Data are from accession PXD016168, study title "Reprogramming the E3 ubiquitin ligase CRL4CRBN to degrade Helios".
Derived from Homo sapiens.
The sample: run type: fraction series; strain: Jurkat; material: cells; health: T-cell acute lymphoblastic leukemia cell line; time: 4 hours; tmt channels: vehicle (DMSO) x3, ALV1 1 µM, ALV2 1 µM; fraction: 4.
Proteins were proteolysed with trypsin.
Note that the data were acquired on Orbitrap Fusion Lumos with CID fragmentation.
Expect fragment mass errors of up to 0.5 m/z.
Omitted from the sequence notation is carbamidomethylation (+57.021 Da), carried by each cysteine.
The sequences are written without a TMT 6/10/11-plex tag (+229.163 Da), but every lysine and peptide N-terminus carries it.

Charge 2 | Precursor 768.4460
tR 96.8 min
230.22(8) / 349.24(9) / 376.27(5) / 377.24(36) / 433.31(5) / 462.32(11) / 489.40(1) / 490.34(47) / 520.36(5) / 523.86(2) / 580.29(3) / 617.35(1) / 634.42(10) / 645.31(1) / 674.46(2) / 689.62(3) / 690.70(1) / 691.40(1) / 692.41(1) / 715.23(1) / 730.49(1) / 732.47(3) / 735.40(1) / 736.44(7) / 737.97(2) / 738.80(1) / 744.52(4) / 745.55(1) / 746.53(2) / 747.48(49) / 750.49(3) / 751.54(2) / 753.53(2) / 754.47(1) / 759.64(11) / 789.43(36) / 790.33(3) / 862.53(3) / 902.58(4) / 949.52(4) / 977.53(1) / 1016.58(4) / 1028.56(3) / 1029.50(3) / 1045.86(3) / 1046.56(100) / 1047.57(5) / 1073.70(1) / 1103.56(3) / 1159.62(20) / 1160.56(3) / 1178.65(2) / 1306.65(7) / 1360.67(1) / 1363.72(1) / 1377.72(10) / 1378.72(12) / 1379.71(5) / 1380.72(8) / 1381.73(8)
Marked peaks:
ion	m/z
a1	349.24
y1	376.27
b1	377.24
y2	433.31
a2	462.32
b2	490.34
y3	520.36
y9²⁺	580.29
y4	634.42
b4	674.46
y5	747.48
prec-H2O²⁺	759.64
b5	789.43
b5 isotope	790.33
y6	862.53
b6	902.58
y7	949.52
b7	1016.58
y8-H2O	1028.56
y8-NH3	1029.50
y8	1046.56
y8 isotope	1047.57
b8	1103.56
y9	1159.62
Call: FLPSDINSGK
Confidence: confident, 99%
Calculated mass: 1534.8761 Da | Error: +0.9 ppm | Intensity explained: 77% | Bond coverage: 9 of 9 | Measured neutral mass: 1534.877 Da | Residues whose order the peaks leave open: none